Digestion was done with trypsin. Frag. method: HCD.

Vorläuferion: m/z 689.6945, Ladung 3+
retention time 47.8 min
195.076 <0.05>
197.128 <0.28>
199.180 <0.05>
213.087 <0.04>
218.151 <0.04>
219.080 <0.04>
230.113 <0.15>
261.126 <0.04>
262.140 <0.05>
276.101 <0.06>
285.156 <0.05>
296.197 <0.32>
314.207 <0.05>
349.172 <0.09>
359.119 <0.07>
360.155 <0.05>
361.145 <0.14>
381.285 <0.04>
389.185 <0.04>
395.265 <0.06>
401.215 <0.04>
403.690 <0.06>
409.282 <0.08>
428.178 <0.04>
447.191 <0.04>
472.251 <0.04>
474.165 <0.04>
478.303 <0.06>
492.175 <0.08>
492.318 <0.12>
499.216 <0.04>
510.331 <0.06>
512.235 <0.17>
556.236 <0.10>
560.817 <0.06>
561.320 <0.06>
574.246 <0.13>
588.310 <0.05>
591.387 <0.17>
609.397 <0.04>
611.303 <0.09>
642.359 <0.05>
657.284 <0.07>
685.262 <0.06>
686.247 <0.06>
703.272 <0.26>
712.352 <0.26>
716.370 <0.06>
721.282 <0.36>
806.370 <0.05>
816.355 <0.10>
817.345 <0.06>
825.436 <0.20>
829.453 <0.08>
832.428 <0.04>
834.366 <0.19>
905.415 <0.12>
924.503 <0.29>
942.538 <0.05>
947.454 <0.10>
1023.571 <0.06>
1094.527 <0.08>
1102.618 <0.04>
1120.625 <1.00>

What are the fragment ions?
262.140 = y2 +DK | 349.172 = y3 +S | 512.235 = y4 +Y | 611.303 = y5 +V | 712.352 = y6 +T | 825.436 = y7 +I | 924.503 = y8 +V | 1023.571 = y9 +V | 1120.625 = y10 +P | 560.817 = y10^2 | 230.113 = b2 +TQ | 574.246 = b6 | 721.282 = b7 +M[Oxidation] | 834.366 = b8 +I | 947.454 = b9 +I | 1102.618 = y10-18 | 213.087 = b2-17 | 428.178 = b4-18 | 499.216 = b5-18 | 556.236 = b6-18 | 657.284 = b7-64 | 703.272 = b7-18 | 816.355 = b8-18 | 817.345 = b8-17 | 806.370 = a8 | 197.128 = internal-PV | 261.126 = internal-M[Oxidation]I | 276.101 = internal-AGM[Oxidation] | 296.197 = internal-PVV | 314.207 = internal-VIT | 389.185 = internal-AGM[Oxidation]I | 409.282 = internal-IPVV | 510.331 = internal-PVVIT | 609.397 = internal-PVVITV | 561.320 = y10^2 iso1

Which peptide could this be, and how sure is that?
TQSEAGM[Oxidation]IIPVVITVYSDK
Est. probability: 0.99

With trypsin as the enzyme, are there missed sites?
None.